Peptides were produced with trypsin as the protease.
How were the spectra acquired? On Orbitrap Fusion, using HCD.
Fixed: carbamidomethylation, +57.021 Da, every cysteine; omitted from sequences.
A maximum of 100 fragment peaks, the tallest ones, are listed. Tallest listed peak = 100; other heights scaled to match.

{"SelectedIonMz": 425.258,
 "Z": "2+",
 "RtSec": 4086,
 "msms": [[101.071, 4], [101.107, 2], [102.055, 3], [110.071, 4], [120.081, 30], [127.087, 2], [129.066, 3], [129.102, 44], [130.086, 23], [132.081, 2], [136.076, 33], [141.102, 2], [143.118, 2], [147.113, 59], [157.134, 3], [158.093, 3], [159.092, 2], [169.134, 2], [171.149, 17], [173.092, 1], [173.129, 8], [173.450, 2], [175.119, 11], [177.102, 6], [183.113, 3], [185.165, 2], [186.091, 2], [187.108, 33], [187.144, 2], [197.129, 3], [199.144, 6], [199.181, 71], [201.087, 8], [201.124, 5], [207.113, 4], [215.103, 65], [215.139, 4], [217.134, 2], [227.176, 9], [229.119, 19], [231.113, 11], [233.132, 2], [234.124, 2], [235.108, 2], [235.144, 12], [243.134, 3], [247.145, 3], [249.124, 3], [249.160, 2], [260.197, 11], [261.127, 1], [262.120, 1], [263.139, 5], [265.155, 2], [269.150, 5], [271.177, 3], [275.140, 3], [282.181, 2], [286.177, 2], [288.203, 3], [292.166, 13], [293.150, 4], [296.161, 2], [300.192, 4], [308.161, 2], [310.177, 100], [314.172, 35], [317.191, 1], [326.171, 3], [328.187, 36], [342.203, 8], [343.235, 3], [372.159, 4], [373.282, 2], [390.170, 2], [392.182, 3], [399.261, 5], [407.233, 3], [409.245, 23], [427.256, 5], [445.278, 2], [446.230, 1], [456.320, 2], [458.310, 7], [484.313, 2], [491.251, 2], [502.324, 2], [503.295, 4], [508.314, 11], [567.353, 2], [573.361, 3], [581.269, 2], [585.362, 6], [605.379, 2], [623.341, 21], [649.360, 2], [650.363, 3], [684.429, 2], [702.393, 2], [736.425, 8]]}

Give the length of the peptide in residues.
The peptide is 7 residues long.

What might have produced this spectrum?
1) LLDVVYK (99%)

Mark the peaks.
310.18 y2, 199.18 a2, 147.11 y1, 129.10 y1-H2O, 328.19 int LDV, 314.17 int DVV, 136.08 imm. Y, 409.25 y3, 130.09 y1-NH3, 623.34 y5, 292.17 y2-H2O, 508.31 y4, 227.18 b2, 342.20 b3, 736.43 y6, 427.26 int LDVV, 293.15 y2-NH3, 101.11 imm. K